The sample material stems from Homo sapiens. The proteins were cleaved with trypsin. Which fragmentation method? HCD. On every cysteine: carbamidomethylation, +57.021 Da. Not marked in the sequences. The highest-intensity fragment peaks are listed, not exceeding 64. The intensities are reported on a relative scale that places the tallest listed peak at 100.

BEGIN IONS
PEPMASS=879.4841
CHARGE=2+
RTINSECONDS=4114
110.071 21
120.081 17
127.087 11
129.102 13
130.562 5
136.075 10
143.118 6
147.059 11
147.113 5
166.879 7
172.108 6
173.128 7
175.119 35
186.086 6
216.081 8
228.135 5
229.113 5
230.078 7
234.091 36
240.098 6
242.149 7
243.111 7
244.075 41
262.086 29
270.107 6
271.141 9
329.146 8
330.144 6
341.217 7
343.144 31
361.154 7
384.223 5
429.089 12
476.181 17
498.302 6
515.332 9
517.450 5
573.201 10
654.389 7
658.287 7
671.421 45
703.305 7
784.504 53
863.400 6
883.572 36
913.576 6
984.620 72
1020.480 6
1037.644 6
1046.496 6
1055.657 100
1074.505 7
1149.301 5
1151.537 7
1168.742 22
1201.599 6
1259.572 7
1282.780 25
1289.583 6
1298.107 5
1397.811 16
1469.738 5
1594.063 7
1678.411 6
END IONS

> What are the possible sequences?
[+43.0058]-MSVDNLATVIGVNLIR - very strong

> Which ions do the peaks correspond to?
147.06 a1 | 175.12 y1 | 228.14 NL internal | 230.08 DN internal | 234.09 a2 | 244.08 b2-H2O | 262.09 b2 | 271.14 GVN internal | 329.15 VDN internal | 341.22 NLI internal | 343.14 b3-H2O | 361.15 b3 | 384.22 IGVN internal | 476.18 b4 | 498.30 y4-NH3 | 515.33 y4 | 573.20 b5-NH3 | 654.39 y6-NH3 | 671.42 y6 | 703.31 b6 | 784.50 y7 | 883.57 y8 | 984.62 y9 | 1037.64 y10-H2O | 1055.66 y10 | 1168.74 y11 | 1282.78 y12 | 1397.81 y13